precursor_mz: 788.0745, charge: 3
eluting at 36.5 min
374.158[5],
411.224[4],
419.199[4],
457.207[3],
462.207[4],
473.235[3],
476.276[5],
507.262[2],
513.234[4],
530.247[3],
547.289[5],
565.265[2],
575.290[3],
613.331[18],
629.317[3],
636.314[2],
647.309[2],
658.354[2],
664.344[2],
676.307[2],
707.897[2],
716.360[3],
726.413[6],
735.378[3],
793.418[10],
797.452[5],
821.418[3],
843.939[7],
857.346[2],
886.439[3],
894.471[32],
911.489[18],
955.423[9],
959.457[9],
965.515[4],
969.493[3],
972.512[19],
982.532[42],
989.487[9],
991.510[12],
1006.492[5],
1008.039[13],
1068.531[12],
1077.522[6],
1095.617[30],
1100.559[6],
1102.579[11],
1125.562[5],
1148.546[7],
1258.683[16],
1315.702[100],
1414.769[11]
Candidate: ISM(+15.99)AGVTTGNVGYLANAIHEVTK 0.99
Precursor error: +0.8 ppm; Share of listed intensity explained: 70%; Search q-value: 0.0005; Order not shown by the fragments: I1-M3, G5-V6, G9-N10, E20-K23
Ions assigned:
- 419.199: b4
- 476.276: y4
- 547.289: a6
- 575.290: b6
- 613.331: y5
- 658.354: y12²⁺
- 707.897: y13²⁺
- 726.413: y6
- 793.418: y15²⁺
- 797.452: y7
- 843.939: y16²⁺
- 894.471: y17²⁺
- 911.489: y8
- 965.515: y9-NH3
- 972.512: y19²⁺
- 982.532: y9
- 1008.039: y20²⁺
- 1095.617: y10
- 1258.683: y11
- 1315.702: y12
- 1414.769: y13

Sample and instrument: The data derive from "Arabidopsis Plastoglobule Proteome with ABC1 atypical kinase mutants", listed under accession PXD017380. The analysed material came from Arabidopsis thaliana. Sample conditions: strain: Col-0; time: 2.5 weeks growth; medium: soil, 16 hour photoperiod. Proteolysis was carried out with trypsin. The measurements were made on Q Exactive.